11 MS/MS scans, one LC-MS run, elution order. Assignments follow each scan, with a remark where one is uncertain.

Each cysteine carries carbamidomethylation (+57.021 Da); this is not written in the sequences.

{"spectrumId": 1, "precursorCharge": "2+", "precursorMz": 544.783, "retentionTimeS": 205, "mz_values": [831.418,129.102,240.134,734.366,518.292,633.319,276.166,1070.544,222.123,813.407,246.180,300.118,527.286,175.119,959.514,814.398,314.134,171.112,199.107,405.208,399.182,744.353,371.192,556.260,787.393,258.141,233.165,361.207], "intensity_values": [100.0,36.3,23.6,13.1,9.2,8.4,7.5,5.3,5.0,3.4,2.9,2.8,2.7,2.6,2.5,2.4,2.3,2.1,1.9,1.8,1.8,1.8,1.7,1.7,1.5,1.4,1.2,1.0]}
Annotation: [(175.119, "y1"), (276.166, "y2"), (405.208, "y3"), (518.292, "y4"), (633.319, "y5"), (734.366, "y6"), (831.418, "y7"), (959.514, "y8"), (258.141, "b2"), (814.398, "y7-NH3"), (240.134, "b2-H2O"), (171.112, "int(PT-CO)"), (199.107, "int(PT)"), (314.134, "int(PTD)"), (556.260, "int(PTDLE)")]
Leading candidate: EKPTDLETR 99%
Modified residues: none; Elemental formula: C45H77N13O18; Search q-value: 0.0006

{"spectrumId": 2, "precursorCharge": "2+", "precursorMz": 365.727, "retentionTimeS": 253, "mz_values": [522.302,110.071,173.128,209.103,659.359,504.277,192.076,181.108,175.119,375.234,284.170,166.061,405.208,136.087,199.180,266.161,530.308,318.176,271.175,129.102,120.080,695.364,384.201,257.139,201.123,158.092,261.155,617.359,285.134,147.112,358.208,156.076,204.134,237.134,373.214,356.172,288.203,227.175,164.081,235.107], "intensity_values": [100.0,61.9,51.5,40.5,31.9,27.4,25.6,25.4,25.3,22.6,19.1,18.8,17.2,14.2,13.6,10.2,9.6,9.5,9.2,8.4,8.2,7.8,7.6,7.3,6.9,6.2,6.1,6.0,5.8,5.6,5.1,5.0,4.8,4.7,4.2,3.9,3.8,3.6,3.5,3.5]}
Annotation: [(147.112, "y1"), (204.134, "y2"), (261.155, "y3"), (318.176, "y4"), (405.208, "y5"), (504.277, "y6"), (617.359, "y7"), (227.175, "b2"), (129.102, "y1-H2O"), (199.180, "a2")]
Leading candidate: ILVSGGGK 45%; LLVSGGGK 45%
The I/L forms fit the peaks equally well.

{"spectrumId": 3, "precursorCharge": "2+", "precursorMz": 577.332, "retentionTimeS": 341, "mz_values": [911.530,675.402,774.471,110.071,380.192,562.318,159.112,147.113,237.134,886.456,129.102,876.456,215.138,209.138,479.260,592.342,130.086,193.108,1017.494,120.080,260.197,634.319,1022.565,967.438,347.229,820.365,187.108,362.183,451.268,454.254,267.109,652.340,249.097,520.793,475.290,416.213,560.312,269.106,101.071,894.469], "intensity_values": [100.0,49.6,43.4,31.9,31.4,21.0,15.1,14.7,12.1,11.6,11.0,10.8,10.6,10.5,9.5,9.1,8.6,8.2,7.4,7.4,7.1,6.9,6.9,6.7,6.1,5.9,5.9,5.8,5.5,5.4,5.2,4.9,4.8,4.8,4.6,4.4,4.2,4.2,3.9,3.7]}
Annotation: [(147.113, "y1"), (260.197, "y2"), (347.229, "y3"), (475.290, "y4"), (562.318, "y5"), (675.402, "y6"), (774.471, "y7"), (911.530, "y8"), (520.793, "y9 2+"), (380.192, "b3"), (479.260, "b4"), (592.342, "b5"), (894.469, "b8"), (129.102, "y1-H2O"), (130.086, "y1-NH3"), (1022.565, "y9-H2O"), (362.183, "b3-H2O"), (876.456, "b8-H2O"), (215.138, "a2"), (451.268, "a4"), (209.138, "int(HV-CO)"), (237.134, "int(HV)"), (249.097, "int(EH-H2O)"), (267.109, "int(EH)"), (416.213, "int(LSQS)"), (101.071, "imm Q"), (110.071, "imm H")]
Leading candidate: LEHVLSQSIK 99%
Modified residues: none; Elemental formula: C51H88N14O16; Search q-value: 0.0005

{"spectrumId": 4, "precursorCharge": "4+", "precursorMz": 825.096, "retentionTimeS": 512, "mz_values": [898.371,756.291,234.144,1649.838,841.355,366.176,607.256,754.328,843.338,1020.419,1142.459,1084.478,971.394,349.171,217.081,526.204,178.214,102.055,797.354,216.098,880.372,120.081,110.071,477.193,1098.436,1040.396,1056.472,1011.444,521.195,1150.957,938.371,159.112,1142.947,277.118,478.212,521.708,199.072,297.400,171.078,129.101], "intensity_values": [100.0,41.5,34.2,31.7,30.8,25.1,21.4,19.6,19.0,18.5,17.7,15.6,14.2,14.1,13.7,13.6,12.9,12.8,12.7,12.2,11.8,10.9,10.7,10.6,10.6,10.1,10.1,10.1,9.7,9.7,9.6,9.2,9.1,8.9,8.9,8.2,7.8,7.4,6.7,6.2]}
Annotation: [(234.144, "y2"), (349.171, "y3"), (478.212, "y4"), (607.256, "y5"), (754.328, "y6"), (841.355, "y7"), (898.371, "y8"), (1084.478, "y10"), (797.354, "y15 2+"), (1020.419, "y19 2+"), (366.176, "b3"), (526.204, "b4"), (756.291, "b6"), (843.338, "b7"), (971.394, "b8"), (1150.957, "b21 2+"), (129.101, "y1-H2O"), (880.372, "y8-H2O"), (1011.444, "y19-H2O 2+"), (477.193, "b8-H2O 2+"), (1040.396, "b9-H2O"), (521.195, "b9-NH3 2+"), (1098.436, "b20-H2O 2+"), (1142.459, "b21-NH3 2+"), (199.072, "int(ES-H2O)"), (216.098, "int(SQ)"), (217.081, "int(ES)"), (277.118, "int(FE)"), (102.055, "imm E"), (110.071, "imm H"), (120.081, "imm F")]
Leading candidate: DLHCTESQSEASTEEGHDSLSVGSFEEDSK 99%
Modified residues: only the fixed ones; Elemental formula: C132H201N37O60S; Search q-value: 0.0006

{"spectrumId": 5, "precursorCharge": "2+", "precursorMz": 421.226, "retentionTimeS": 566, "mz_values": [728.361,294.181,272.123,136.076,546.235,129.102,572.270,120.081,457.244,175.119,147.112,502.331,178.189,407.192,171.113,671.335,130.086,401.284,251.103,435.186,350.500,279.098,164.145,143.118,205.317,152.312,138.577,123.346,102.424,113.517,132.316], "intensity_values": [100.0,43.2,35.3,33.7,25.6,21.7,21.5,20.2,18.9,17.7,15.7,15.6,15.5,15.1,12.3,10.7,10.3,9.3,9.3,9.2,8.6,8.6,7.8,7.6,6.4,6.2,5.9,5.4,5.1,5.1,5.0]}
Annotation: [(147.112, "y1"), (294.181, "y2"), (457.244, "y3"), (572.270, "y4"), (671.335, "y5"), (728.361, "y6"), (171.113, "b2"), (129.102, "y1-H2O"), (130.086, "y1-NH3"), (143.118, "a2"), (251.103, "int(DY-CO)"), (272.123, "int(GVD)"), (279.098, "int(DY)"), (435.186, "int(GVDY)"), (120.081, "imm F"), (136.076, "imm Y")]
Leading candidate: IGVDYFK 99%
Modified residues: none; Elemental formula: C41H60N8O11; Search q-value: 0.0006

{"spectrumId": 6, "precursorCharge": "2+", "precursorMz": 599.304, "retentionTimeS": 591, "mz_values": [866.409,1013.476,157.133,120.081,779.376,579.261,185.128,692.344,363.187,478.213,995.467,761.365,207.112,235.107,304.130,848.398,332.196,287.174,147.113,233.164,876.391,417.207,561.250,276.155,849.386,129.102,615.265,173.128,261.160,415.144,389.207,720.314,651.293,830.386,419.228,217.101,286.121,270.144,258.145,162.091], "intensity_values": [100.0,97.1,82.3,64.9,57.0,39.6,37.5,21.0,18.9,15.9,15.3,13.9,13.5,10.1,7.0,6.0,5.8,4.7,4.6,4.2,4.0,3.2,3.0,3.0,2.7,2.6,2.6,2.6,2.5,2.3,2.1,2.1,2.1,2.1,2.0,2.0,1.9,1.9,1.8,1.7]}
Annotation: [(147.113, "y1"), (276.155, "y2"), (363.187, "y3"), (779.376, "y7"), (866.409, "y8"), (261.160, "b2"), (332.196, "b3"), (419.228, "b4"), (129.102, "y1-H2O"), (258.145, "y2-H2O"), (761.365, "y7-H2O"), (848.398, "y8-H2O"), (849.386, "y8-NH3"), (233.164, "a2"), (157.133, "int(LA-CO)"), (185.128, "int(LA)"), (120.081, "imm F")]
Leading candidate: FLASLTDSSEK 98%
Modified residues: none; Elemental formula: C52H84N12O20; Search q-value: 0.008

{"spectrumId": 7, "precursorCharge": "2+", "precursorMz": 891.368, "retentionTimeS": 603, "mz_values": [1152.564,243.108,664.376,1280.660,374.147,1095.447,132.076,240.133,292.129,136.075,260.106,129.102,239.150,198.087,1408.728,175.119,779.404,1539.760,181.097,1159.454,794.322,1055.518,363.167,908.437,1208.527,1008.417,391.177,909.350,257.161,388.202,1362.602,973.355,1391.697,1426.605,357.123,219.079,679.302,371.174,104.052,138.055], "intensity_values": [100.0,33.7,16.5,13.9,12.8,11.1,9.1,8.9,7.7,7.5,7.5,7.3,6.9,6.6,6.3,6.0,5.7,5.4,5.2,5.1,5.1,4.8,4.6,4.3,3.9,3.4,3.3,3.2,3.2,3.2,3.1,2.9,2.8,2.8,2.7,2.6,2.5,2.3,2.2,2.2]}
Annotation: [(175.119, "y1"), (973.355, "y8"), (1159.454, "y10"), (292.129, "b2"), (363.167, "b3"), (679.302, "y6-CH4SO"), (794.322, "y7-CH4SO"), (909.350, "y8-CH4SO"), (1008.417, "y9-CH4SO"), (1095.447, "y10-CH4SO"), (1426.605, "y13-CH4SO"), (104.052, "imm M"), (136.075, "imm Y")]
Leading candidate: YQAM(ox)LSVDDCFGM(ox)GR 90%
Modified residues: oxidation on M4 and oxidation on M13; Elemental formula: C73H112N20O26S3; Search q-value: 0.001

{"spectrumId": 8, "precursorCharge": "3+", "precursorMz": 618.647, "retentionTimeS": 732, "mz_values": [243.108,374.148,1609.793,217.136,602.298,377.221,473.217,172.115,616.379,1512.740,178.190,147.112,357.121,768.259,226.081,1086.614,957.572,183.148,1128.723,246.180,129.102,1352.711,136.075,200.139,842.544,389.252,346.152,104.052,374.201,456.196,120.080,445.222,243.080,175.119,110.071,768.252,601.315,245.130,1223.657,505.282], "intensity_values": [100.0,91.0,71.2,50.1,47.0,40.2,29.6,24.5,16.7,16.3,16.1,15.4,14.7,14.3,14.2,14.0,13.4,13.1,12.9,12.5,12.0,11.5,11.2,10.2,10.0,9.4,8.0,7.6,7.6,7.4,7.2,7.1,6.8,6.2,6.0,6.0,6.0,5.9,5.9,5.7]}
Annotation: [(175.119, "y1"), (389.252, "y3"), (616.379, "y5"), (842.544, "y7"), (957.572, "y8"), (1086.614, "y9"), (1223.657, "y10"), (1352.711, "y11"), (1512.740, "y12"), (1609.793, "y13"), (245.130, "b2"), (217.136, "a2"), (768.259, "int(PCEHED)"), (104.052, "imm M"), (110.071, "imm H")]
Leading candidate: MIPCEHEDLLNITLR 99%
Modified residues: only the fixed ones; Elemental formula: C79H132N22O25S2; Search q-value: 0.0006

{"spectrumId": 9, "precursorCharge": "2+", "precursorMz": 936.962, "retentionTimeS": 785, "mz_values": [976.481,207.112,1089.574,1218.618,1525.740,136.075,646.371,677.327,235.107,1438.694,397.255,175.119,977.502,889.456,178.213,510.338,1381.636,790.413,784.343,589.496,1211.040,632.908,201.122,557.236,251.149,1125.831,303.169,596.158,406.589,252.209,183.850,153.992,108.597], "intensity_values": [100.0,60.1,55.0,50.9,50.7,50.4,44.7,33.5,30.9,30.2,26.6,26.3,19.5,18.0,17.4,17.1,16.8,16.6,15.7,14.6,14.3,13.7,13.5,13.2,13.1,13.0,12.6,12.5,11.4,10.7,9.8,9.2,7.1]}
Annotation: [(175.119, "y1"), (646.371, "y5"), (889.456, "y7"), (976.481, "y8"), (1089.574, "y9"), (1218.618, "y10"), (1438.694, "y12"), (1525.740, "y13"), (235.107, "b2"), (784.343, "b7"), (207.112, "a2"), (201.122, "int(IS)"), (136.075, "imm Y")]
Leading candidate: AYISGYEISQDMVQIR 99%
Modified residues: none; Elemental formula: C82H129N21O27S; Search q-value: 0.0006

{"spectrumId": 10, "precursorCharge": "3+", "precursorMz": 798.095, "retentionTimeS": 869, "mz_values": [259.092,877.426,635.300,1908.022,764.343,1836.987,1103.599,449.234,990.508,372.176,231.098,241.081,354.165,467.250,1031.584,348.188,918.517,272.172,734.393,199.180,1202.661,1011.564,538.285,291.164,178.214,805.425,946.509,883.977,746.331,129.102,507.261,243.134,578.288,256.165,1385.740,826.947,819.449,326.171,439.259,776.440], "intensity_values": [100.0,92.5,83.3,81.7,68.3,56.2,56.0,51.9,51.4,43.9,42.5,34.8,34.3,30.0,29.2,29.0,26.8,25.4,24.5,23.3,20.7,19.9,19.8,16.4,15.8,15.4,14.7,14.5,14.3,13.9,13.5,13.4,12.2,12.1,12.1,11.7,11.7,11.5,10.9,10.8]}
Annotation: [(291.164, "y3"), (348.188, "y4"), (449.234, "y5"), (635.300, "y7"), (764.343, "y8"), (877.426, "y9"), (990.508, "y10"), (1103.599, "y11"), (1202.661, "y12"), (734.393, "y14 2+"), (1836.987, "y18"), (1908.022, "y19"), (259.092, "b2"), (372.176, "b3"), (129.102, "y1-H2O"), (746.331, "y8-H2O"), (241.081, "b2-H2O"), (354.165, "b3-H2O"), (467.250, "b4-H2O"), (538.285, "b5-H2O"), (1385.740, "b13-NH3"), (231.098, "a2"), (243.134, "int(EL)"), (256.165, "int(LAA)")]
Leading candidate: EELLAAIANHQVLIIEGETGSGK 99%
Modified residues: none; Elemental formula: C104H174N28O36; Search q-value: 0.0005

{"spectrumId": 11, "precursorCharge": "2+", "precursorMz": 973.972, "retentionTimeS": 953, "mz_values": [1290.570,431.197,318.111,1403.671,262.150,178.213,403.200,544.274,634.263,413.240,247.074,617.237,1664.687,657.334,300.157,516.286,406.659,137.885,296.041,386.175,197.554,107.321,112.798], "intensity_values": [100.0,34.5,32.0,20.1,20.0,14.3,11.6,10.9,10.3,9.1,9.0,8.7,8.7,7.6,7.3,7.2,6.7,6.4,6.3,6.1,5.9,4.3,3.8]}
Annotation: [(262.150, "y2"), (634.263, "y5"), (1290.570, "y11"), (1403.671, "y12"), (247.074, "b2"), (318.111, "b3"), (431.197, "b4"), (544.274, "b5"), (617.237, "y5-NH3"), (403.200, "a4"), (516.286, "a5"), (300.157, "int(DAL)"), (413.240, "int(DALI)")]
Leading candidate: MDALIIPVTMEVPCDSR 90%
Modified residues: only the fixed ones; Elemental formula: C82H139N21O27S3; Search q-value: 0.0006

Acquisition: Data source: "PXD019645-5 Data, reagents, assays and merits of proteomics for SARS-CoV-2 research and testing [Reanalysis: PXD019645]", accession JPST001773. The proteins were cleaved with trypsin. The instrument used was Orbitrap Fusion Lumos.